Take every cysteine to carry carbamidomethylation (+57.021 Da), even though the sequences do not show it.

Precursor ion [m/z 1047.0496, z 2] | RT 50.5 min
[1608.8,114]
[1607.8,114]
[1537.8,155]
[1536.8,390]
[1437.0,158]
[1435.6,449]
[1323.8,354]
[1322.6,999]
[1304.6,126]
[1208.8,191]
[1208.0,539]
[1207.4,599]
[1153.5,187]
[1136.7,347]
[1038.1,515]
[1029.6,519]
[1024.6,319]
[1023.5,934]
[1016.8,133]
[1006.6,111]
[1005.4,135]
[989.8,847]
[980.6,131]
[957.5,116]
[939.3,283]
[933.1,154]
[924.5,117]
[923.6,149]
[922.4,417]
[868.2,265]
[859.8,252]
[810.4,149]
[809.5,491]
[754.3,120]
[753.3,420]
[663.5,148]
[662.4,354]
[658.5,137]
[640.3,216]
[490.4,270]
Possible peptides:
#1 DLEQATIDAITLFGDKNTK (99%)
Error: +7.6 ppm
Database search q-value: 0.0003
Identified fragments:
[1608.8,114] "y15+i"
[1607.8,114] "y15"
[1537.8,155] "y14+i"
[1536.8,390] "y14"
[1437.0,158] "?"
[1435.6,449] "y13"
[1323.8,354] "y12+i"
[1322.6,999] "y12"
[1304.6,126] "y12-H2O"
[1208.8,191] "?"
[1208.0,539] "?"
[1207.4,599] "y11"
[1153.5,187] "b11-H2O"
[1136.7,347] "y10"
[1038.1,515] "parent-H2O²⁺"
[1029.6,519] "?"
[1024.6,319] "y9+i"
[1023.5,934] "y9"
[1016.8,133] "?"
[1006.6,111] "y9-NH3"
[1005.4,135] "?"
[989.8,847] "y18²⁺"
[980.6,131] "y18-H2O²⁺"
[957.5,116] "b9"
[939.3,283] "b9-H2O"
[933.1,154] "y17²⁺"
[924.5,117] "?"
[923.6,149] "y8+i"
[922.4,417] "y8"
[868.2,265] "b8-H2O or y16²⁺"
[859.8,252] "y16-H2O²⁺"
[810.4,149] "y7+i"
[809.5,491] "y7"
[754.3,120] "?"
[753.3,420] "b7-H2O"
[663.5,148] "y6+i"
[662.4,354] "y6"
[658.5,137] "b6"
[640.3,216] "b6-H2O"
[490.4,270] "y4"

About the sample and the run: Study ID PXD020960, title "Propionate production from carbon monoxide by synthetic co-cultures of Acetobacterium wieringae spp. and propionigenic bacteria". Species listed for the study: Acetobacterium wieringae and Anaerotignum neopropionicum DSM 3847. Conditions of this sample: strain: Acetobacterium wieringae strain JM + Anaerotignum neopropionicum DSM 3847; material: cell pellet; treatment: carbon monoxide with 20 mM acetate; medium: basal medium with 1 mM formate, 0.1 g/L yeast extract, 20 mM acetate, CO/N2/CO2 (50:30:20) headspace; time: day 4; extract: SDS lysate, in-gel trypsin digest; fraction: gel slice 1. The protease here was trypsin. Instrument used: LTQ Orbitrap. Fragmentation used: CID. Expect fragment mass errors of up to 0.5 m/z.